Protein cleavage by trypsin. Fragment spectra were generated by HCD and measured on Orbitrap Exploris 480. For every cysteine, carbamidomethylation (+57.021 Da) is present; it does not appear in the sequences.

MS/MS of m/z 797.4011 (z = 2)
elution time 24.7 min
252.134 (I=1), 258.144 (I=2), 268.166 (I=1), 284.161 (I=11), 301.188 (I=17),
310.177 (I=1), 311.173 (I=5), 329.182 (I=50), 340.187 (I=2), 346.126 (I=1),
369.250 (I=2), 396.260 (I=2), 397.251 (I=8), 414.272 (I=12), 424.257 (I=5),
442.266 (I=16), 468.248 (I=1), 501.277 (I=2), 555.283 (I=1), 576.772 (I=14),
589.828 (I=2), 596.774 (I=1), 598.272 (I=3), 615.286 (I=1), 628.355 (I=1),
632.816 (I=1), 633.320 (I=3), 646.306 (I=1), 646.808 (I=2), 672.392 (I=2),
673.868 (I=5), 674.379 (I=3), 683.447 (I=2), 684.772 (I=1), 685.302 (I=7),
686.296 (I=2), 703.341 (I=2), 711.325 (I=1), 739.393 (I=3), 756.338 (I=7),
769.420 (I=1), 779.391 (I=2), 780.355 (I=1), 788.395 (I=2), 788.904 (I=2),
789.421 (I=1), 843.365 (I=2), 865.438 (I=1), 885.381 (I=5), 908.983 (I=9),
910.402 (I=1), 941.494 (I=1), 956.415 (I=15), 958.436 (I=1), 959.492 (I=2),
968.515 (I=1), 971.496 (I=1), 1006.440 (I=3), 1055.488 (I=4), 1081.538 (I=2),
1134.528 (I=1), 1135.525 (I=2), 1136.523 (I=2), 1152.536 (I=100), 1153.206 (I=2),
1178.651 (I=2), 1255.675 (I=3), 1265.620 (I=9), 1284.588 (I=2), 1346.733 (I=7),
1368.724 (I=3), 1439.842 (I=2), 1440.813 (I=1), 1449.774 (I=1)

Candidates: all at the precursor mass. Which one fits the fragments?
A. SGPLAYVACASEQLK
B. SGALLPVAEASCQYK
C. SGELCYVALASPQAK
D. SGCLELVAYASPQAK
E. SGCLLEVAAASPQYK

B
How many b and y ions does each candidate match? 0 for A, 13 for B, 0 for C, 0 for D and 1 for E.

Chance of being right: 99%
Fragment assignments: int PVA = 268.166, a4+ = 301.188, y2+ = 310.177, b4-H2O+ = 311.173, b4+ = 329.182, a5+ = 414.272, b5-H2O+ = 424.257, b5+ = 442.266, int PVAEA = 468.248, int PVAEAS = 555.283, y10++ = 576.772, y4+ = 598.272, y11++ = 633.320, y5+ = 685.302, y6+ = 756.338, prec-H2O++ = 788.395, y7+ = 885.381, y8+ = 956.415, y9+ = 1055.488, y10-H2O+ = 1134.528, y10-NH3+ = 1135.525, y10-NH3+ isotope = 1136.523, y10+ = 1152.536, y11+ = 1265.620